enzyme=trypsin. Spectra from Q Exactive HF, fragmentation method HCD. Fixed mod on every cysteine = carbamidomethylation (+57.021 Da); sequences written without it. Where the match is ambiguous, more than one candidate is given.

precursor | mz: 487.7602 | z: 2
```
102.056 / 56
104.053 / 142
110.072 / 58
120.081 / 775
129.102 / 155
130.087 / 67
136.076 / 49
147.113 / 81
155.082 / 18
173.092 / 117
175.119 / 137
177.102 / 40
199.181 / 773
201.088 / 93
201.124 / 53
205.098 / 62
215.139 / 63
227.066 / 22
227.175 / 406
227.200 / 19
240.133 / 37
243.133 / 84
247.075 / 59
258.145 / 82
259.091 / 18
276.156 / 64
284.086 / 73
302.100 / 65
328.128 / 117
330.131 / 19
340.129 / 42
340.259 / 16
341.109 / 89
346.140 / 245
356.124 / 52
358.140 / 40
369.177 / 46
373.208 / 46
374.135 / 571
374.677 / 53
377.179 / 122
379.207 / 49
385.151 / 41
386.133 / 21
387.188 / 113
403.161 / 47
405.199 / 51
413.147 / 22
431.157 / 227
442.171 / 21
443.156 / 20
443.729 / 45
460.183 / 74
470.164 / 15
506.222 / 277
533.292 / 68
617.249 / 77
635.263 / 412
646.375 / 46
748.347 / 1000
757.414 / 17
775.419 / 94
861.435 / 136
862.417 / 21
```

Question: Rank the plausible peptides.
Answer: {"LLLEESDR": 0.99}

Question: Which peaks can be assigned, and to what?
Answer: 102.06 [immonium E], 175.12 [y1], 199.18 [a2], 215.14 [internal LE-CO], 227.18 [b2], 243.13 [internal LE], 259.09 [internal EE], 340.26 [b3], 374.68 [y6²⁺], 377.18 [y3], 506.22 [y4], 617.25 [y5-H2O], 635.26 [y5], 748.35 [y6], 861.44 [y7]